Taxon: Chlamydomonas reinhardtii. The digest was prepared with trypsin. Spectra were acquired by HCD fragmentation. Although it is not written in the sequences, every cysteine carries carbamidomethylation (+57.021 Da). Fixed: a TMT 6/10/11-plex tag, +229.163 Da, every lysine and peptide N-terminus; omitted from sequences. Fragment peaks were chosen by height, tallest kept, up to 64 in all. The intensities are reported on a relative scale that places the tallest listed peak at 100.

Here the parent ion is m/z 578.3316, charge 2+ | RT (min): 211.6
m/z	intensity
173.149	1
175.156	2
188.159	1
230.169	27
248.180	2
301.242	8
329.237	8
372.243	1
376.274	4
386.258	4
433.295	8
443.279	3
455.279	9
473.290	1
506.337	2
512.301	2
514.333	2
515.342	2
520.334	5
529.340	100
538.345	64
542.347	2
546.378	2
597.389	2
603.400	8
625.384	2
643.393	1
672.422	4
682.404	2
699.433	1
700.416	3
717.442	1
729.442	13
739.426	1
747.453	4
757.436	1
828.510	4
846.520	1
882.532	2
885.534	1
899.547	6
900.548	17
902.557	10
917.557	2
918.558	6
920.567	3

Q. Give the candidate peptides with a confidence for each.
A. VGS(+79.97)GLGK, confident, 99%

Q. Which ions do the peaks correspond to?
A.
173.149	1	?
175.156	2	?
188.159	1	?
230.169	27	whole tag
248.180	2	?
301.242	8	a1
329.237	8	b1
372.243	1	?
376.274	4	y1
386.258	4	b2
433.295	8	y2
443.279	3	?
455.279	9	b3-H3PO4
473.290	1	?
506.337	2	?
512.301	2	b4-H3PO4
514.333	2	?
515.342	2	?
520.334	5	?
529.340	100	prec-H3PO4++
538.345	64	?
542.347	2	?
546.378	2	y3
597.389	2	?
603.400	8	y4
625.384	2	b5-H3PO4
643.393	1	?
672.422	4	y5-H3PO4
682.404	2	b6-H3PO4
699.433	1	?
700.416	3	?
717.442	1	?
729.442	13	y6-H3PO4
739.426	1	?
747.453	4	?
757.436	1	?
828.510	4	?
846.520	1	?
882.532	2	?
885.534	1	?
899.547	6	?
900.548	17	?
902.557	10	?
917.557	2	?
918.558	6	?
920.567	3	?